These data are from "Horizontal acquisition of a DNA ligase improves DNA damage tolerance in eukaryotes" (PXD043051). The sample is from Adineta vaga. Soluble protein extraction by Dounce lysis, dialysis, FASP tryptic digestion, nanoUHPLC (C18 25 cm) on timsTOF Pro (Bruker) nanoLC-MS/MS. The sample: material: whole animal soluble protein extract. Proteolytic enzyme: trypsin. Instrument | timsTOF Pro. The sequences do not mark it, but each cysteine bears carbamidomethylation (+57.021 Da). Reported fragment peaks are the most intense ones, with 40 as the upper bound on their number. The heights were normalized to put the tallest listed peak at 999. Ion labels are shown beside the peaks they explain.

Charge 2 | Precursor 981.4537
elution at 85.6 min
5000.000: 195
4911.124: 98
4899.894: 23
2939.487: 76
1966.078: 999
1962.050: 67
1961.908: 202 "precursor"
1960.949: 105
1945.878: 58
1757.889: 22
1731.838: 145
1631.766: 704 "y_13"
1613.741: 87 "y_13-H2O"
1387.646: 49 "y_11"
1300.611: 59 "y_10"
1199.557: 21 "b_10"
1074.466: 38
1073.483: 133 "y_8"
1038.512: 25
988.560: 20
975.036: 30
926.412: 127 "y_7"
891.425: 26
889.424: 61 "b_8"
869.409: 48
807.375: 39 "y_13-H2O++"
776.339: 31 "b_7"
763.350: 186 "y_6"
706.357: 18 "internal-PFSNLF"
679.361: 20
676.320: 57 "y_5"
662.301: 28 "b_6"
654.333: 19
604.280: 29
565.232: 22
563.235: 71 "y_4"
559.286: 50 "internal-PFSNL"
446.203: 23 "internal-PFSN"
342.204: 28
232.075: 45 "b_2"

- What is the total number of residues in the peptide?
  Number of residues: 16.

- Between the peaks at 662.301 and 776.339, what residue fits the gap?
  The gap equals 114.038 and corresponds to asparagine (N), which has a residue mass of 114.043.

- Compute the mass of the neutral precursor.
  1960.893 Da, which is the difference m/z − 1.00728 multiplied by 2.

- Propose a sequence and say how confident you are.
  ACVPFSNLFYSLCNNR 0.99

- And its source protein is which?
  Uncharacterized protein (EDS130_LOCUS8589, A0A813XRA5, Adineta ricciae), residues 438 to 453 (other genes whose proteins hold it: 7).

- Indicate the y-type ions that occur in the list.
  y4, y5, y6, y7, y8, y10, y11 and y13.

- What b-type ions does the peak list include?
  b2, b6, b7, b8 and b10.

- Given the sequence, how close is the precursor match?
  With a calculated m/z of 981.4535, the error comes to +0.2 ppm.